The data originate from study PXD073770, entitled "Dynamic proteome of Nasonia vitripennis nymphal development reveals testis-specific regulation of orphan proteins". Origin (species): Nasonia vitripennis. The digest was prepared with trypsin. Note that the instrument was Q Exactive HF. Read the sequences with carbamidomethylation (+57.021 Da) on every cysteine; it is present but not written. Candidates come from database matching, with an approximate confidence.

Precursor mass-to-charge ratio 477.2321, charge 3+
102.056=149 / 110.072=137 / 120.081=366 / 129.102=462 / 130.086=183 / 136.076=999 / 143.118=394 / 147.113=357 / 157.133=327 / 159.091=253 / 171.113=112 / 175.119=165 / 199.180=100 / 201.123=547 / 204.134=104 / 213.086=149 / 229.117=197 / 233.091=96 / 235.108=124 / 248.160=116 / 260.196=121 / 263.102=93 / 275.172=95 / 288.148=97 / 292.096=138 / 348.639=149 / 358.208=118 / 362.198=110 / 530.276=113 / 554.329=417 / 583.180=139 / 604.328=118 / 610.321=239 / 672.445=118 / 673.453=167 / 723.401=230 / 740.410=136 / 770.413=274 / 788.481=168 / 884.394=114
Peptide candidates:
1. AVDFICDHPDIK	90%
Elemental formula: C63H96N16O20S
Calculated mass: 1428.6708 Da
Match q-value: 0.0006
Neutral mass: 1428.674 Da
Order taken from the database: A1-V2, D3-I5, C6-D10
Assigned peaks: 110.07 (immonium H); 120.08 (immonium F); 129.10 (y1-H2O); 130.09 (y1-NH3); 143.12 (a2); 147.11 (y1); 171.11 (b2); 260.20 (y2); 884.39 (y7)